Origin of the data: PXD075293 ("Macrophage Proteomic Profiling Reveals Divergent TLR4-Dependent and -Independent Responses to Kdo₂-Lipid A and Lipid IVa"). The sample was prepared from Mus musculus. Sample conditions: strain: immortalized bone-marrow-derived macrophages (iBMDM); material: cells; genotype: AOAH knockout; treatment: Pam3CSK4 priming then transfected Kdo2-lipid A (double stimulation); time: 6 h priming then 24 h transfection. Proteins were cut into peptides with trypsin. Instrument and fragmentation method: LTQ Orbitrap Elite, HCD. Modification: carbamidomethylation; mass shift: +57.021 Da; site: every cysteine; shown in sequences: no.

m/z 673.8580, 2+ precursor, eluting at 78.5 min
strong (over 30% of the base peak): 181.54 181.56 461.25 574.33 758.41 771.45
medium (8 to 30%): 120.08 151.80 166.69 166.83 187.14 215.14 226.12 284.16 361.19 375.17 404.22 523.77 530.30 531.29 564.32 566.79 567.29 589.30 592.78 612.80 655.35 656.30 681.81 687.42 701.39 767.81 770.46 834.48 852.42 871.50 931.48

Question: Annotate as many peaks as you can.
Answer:
758.41 y8
589.30 b5
871.50 y9
215.14 b2
567.29 y11^2 isotope
566.79 y11^2
187.14 a2
701.39 y7
531.29 y5
361.19 y3
375.17 int. LM(ox)N

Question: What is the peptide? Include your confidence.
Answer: TLM(ox)NLGGLAVARD (confident, 99%)

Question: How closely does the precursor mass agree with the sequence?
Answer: Compared with the calculated m/z (673.8585), the error amounts to -0.7 ppm.